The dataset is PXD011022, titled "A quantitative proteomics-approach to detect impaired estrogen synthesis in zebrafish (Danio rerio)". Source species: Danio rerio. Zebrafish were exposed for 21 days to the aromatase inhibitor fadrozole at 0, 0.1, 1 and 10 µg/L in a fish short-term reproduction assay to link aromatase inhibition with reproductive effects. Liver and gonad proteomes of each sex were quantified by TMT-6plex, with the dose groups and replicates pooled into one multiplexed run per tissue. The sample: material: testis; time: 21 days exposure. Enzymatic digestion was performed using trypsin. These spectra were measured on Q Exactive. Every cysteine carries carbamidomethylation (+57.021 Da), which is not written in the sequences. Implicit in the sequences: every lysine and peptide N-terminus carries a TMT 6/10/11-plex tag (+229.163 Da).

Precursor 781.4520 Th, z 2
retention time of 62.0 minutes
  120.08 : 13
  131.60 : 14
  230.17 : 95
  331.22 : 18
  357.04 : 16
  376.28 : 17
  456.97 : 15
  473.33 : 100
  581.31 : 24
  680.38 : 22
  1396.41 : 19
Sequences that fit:
1) TYSVFYVPK | 99%
Mods: only the fixed ones; Elemental formula: C71[13C]8H118N12[15N]2O18; Monoisotopic mass: 1560.8958 Da; Error: -4.0 ppm; Bond coverage: 5 of 8; Species: Danio rerio; Precursor neutral mass: 1560.889 Da; Residues whose order the peaks leave open: Y2-S3, F5-V7
Fragment matches: 376.28 y1; 473.33 y2; 331.22 b1; 581.31 b3; 680.38 b4; 120.08 immonium F; 230.17 whole tag